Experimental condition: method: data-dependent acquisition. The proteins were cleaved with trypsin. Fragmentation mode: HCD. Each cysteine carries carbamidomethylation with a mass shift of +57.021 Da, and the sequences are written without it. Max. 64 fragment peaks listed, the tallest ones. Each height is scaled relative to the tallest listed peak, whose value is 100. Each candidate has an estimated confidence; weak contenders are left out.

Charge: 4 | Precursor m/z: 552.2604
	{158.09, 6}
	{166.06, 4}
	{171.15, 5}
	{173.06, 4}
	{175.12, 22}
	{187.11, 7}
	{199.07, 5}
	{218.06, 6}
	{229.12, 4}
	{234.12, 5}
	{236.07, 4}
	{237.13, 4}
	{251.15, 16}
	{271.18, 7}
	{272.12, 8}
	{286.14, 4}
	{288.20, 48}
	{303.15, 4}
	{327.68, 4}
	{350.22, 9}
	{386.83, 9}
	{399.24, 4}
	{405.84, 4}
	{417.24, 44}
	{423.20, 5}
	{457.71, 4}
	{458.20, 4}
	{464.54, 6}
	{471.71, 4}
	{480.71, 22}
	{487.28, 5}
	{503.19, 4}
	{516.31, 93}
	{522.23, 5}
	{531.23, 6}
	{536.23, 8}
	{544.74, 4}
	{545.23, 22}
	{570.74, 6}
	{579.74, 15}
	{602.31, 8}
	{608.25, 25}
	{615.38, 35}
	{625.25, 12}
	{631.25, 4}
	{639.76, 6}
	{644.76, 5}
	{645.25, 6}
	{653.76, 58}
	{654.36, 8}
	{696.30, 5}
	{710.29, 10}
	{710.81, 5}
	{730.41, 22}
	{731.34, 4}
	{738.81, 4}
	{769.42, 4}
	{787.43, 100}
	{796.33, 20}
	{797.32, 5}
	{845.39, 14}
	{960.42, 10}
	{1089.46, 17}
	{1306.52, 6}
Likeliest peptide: LHVHDENN[+0.9840]ECGIGDVVEIR - 98%
Modified residues: deamidation on N8; Molecular formula: C91H144N28O34S; Monoisotopic mass: 2205.0120 Da; Intensity explained: 79%; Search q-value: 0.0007; Neutral mass: 2205.012 Da; Residues whose order the peaks leave open: L1-H2
Interpreted peaks:
	{158.09, 6} <y1-NH3>
	{166.06, 4} <?>
	{171.15, 5} <?>
	{173.06, 4} <int GD>
	{175.12, 22} <y1>
	{187.11, 7} <?>
	{199.07, 5} <?>
	{218.06, 6} <int CG>
	{229.12, 4} <int VE>
	{234.12, 5} <?>
	{236.07, 4} <?>
	{237.13, 4} <int HV>
	{251.15, 16} <b2>
	{271.18, 7} <y2-NH3>
	{272.12, 8} <int GDV>
	{286.14, 4} <int IGD>
	{288.20, 48} <y2>
	{303.15, 4} <?>
	{327.68, 4} <?>
	{350.22, 9} <b3>
	{386.83, 9} <?>
	{399.24, 4} <y3-H2O>
	{405.84, 4} <?>
	{417.24, 44} <y3>
	{423.20, 5} <b7(2+)>
	{457.71, 4} <?>
	{458.20, 4} <?>
	{464.54, 6} <?>
	{471.71, 4} <b8-H2O(2+)>
	{480.71, 22} <b8(2+)>
	{487.28, 5} <b4>
	{503.19, 4} <?>
	{516.31, 93} <y4>
	{522.23, 5} <?>
	{531.23, 6} <?>
	{536.23, 8} <b9-H2O(2+)>
	{544.74, 4} <?>
	{545.23, 22} <b9(2+)>
	{570.74, 6} <?>
	{579.74, 15} <?>
	{602.31, 8} <b5>
	{608.25, 25} <?>
	{615.38, 35} <y5>
	{625.25, 12} <b10(2+)>
	{631.25, 4} <?>
	{639.76, 6} <?>
	{644.76, 5} <b11-H2O(2+)>
	{645.25, 6} <b11-NH3(2+)>
	{653.76, 58} <b11(2+)>
	{654.36, 8} <?>
	{696.30, 5} <?>
	{710.29, 10} <?>
	{710.81, 5} <?>
	{730.41, 22} <y6>
	{731.34, 4} <b6>
	{738.81, 4} <b13(2+)>
	{769.42, 4} <y7-H2O>
	{787.43, 100} <y7>
	{796.33, 20} <b14(2+)>
	{797.32, 5} <?>
	{845.39, 14} <b7>
	{960.42, 10} <b8>
	{1089.46, 17} <b9>
	{1306.52, 6} <b11>